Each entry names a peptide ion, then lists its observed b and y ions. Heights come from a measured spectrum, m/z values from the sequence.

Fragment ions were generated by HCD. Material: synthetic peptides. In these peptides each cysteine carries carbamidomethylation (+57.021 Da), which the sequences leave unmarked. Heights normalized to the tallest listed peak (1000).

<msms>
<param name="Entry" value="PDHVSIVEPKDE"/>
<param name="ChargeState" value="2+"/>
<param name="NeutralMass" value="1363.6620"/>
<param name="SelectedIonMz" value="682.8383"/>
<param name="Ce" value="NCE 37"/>
<mz>148.060 213.087 263.087 325.169 350.146 374.703 391.182 449.214 488.235 536.246 617.278 649.330 716.346 748.399 877.441 916.462 1015.531</mz>
<intensity>80 50 100 10 740 20 310 240 1000 290 80 160 30 100 80 80 40</intensity>
<annotation>"y1" "b2" "y2" "b6++" "b3" "b7++" "y3" "b4" "y4" "b5" "y5" "b6" "y6" "b7" "b8" "y8" "y9"</annotation>
</msms>

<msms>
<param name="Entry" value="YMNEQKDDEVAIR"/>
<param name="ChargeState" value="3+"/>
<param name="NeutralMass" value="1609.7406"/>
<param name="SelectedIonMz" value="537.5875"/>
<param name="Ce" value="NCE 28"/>
<mz>175.119 288.203 295.111 359.240 409.154 458.309 473.254 512.706 537.283 577.227 587.351 601.804 658.826 702.378 724.346 817.405 945.500 1073.559 1153.447</mz>
<intensity>60 40 100 180 20 130 40 10 150 20 70 60 1000 60 430 140 60 20 40</intensity>
<annotation>"y1" "y2" "b2" "y3" "b3" "y4" "y8++" "b8++" "y9++" "b9++" "y5" "y10++" "y11++" "y6" "y12++" "y7" "y8" "y9" "b9"</annotation>
</msms>

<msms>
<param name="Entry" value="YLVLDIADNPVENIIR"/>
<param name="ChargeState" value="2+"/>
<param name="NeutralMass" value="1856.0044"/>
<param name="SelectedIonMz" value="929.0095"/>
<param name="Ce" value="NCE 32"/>
<mz>175.119 277.155 288.203 376.223 401.287 489.307 515.330 604.334 627.346 644.373 717.418 743.441 840.494 903.482 954.537 1069.564 1140.601 1253.685 1368.712 1481.796 1580.864</mz>
<intensity>110 1000 70 380 40 40 160 180 20 90 30 40 490 10 430 390 690 290 410 280 80</intensity>
<annotation>"y1" "b2" "y2" "b3" "y3" "b4" "y4" "b5" "y11++" "y5" "b6" "y6" "y7" "b8" "y8" "y9" "y10" "y11" "y12" "y13" "y14"</annotation>
</msms>

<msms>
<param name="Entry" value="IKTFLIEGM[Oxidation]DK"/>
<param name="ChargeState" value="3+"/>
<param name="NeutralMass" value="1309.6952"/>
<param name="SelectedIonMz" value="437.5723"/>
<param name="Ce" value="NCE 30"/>
<mz>147.113 242.186 262.140 302.197 343.234 354.665 409.175 466.197 490.302 595.239 599.313 603.386 708.323 716.471 821.407</mz>
<intensity>90 80 160 10 40 50 60 530 220 1000 40 410 270 30 30</intensity>
<annotation>"y1" "b2" "y2" "b5++" "b3" "y6++" "y3" "y4" "b4" "y5" "y10++" "b5" "y6" "b6" "y7"</annotation>
</msms>

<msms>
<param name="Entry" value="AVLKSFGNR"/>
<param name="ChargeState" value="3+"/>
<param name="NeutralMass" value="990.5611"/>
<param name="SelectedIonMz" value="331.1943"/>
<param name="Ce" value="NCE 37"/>
<mz>171.113 175.119 289.162 346.183 354.693 493.252 580.284 708.379 821.463</mz>
<intensity>90 240 30 200 30 220 1000 170 20</intensity>
<annotation>"b2" "y1" "y2" "y3" "y6++" "y4" "y5" "y6" "y7"</annotation>
</msms>

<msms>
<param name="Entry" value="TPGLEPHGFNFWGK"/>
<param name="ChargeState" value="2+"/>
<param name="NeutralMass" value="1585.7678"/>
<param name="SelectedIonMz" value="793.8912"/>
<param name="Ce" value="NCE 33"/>
<mz>147.113 199.108 204.134 256.129 369.213 390.214 496.741 498.256 525.754 537.282 545.267 599.288 651.325 694.841 732.367 743.367 798.393 855.415 936.457 992.474 1050.500 1089.526 1197.569 1218.569 1331.653 1388.675</mz>
<intensity>260 200 510 340 250 320 160 290 190 120 200 90 110 150 50 330 80 360 50 200 100 1000 190 80 40 120</intensity>
<annotation>"y1" "b2" "y2" "b3" "b4" "y3" "y8++" "b5" "b10++" "y4" "y9++" "b11++" "y5" "y12++" "b7" "y13++" "y6" "y7" "b9" "y8" "b10" "y9" "b11" "y10" "y11" "y12"</annotation>
</msms>

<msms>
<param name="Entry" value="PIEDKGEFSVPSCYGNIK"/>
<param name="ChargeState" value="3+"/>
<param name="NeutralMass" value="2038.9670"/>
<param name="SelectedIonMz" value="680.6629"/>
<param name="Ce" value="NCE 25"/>
<mz>147.113 211.144 340.187 431.261 455.214 458.724 469.724 502.240 519.258 551.774 583.309 594.325 754.355 769.373 841.387 915.422 916.441 938.440 971.964 1003.473 1037.508 1102.542 1124.541</mz>
<intensity>10 40 30 10 10 60 960 140 50 200 20 30 50 40 110 130 40 1000 60 140 30 250 20</intensity>
<annotation>"y1" "b2" "b3" "y4" "b4" "b8++" "y8++" "b9++" "y9++" "b10++" "b5" "y5" "y6" "b7" "y7" "y16++" "b8" "y8" "y17++" "b9" "y9" "b10" "y10"</annotation>
</msms>

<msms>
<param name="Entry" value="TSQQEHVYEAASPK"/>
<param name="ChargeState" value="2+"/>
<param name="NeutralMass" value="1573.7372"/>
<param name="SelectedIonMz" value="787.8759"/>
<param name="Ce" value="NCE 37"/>
<mz>147.113 189.087 244.166 317.146 331.198 402.235 445.204 473.272 501.256 551.744 574.247 602.314 666.297 711.306 737.352 765.378 810.374 864.446 973.437 1001.505 1102.480 1130.548 1173.517 1244.554 1258.606 1331.586</mz>
<intensity>260 60 1000 30 350 50 80 140 40 60 90 90 30 250 50 280 250 170 110 200 120 90 110 70 60 30</intensity>
<annotation>"y1" "b2" "y2" "b3" "y3" "y4" "b4" "y5" "y9++" "b9++" "b5" "y6" "b12++" "b6" "y13++" "y7" "b7" "y8" "b8" "y9" "b9" "y10" "b10" "b11" "y11" "b12"</annotation>
</msms>

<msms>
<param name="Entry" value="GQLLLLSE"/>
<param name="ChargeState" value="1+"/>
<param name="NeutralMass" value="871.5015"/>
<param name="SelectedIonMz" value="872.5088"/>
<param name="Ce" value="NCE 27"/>
<mz>186.087 235.092 299.171 348.177 412.255 461.261 525.340 574.345 638.424 687.429 725.456</mz>
<intensity>140 100 670 60 770 130 1000 80 570 40 170</intensity>
<annotation>"b2" "y2" "b3" "y3" "b4" "y4" "b5" "y5" "b6" "y6" "b7"</annotation>
</msms>

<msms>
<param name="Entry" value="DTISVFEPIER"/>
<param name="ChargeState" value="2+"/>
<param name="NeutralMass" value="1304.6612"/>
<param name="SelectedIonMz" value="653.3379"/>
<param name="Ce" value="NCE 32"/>
<mz>175.119 217.082 304.162 330.166 417.198 514.298 643.341 790.409 889.478 976.510 1089.594</mz>
<intensity>110 300 20 70 90 540 230 1000 310 790 70</intensity>
<annotation>"y1" "b2" "y2" "b3" "b4" "y4" "y5" "y6" "y7" "y8" "y9"</annotation>
</msms>

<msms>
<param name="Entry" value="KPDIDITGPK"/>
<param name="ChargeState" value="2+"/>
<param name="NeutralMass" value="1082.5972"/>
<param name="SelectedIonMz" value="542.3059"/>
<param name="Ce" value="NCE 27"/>
<mz>226.155 244.166 301.187 341.182 402.235 454.266 478.258 515.319 569.293 630.346 682.377 743.430 783.425 840.446 858.457 955.509</mz>
<intensity>160 60 60 60 60 30 450 110 60 80 20 150 30 60 350 1000</intensity>
<annotation>"b2" "y2" "y3" "b3" "y4" "b4" "y9++" "y5" "b5" "y6" "b6" "y7" "b7" "b8" "y8" "y9"</annotation>
</msms>

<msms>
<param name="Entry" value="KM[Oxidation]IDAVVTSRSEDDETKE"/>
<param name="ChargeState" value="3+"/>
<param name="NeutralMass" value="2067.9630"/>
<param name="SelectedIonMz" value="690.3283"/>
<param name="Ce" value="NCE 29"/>
<mz>148.060 195.114 276.155 377.203 389.222 504.249 506.246 621.273 667.343 674.354 698.315 724.856 782.370 783.368 840.882 846.891 897.415 961.462 970.941</mz>
<intensity>333 56 389 278 56 111 111 111 56 111 56 167 278 222 222 444 1000 111 333</intensity>
<annotation>"y1" "b3++" "y2" "y3" "b3" "b4" "y4" "y5" "b12++" "b6" "y12++" "b13++" "b14++" "y14++" "y15++" "b15++" "b16++" "b17++" "y17++"</annotation>
</msms>

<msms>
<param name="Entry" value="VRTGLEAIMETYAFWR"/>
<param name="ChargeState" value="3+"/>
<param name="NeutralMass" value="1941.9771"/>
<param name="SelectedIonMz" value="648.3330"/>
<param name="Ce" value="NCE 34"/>
<mz>175.119 361.198 364.208 420.751 422.211 508.267 527.330 552.253 579.304 656.373 727.410 742.367 840.494 843.415 844.411 971.534 972.457 1100.577 1103.498 1201.625</mz>
<intensity>280 170 140 50 80 390 50 50 590 400 1000 480 740 530 300 170 540 50 290 60</intensity>
<annotation>"y1" "y2" "b7++" "b8++" "y6++" "y3" "b5" "y8++" "y4" "b6" "b7" "y5" "b8" "y6" "y14++" "b9" "y7" "b10" "y8" "b11"</annotation>
</msms>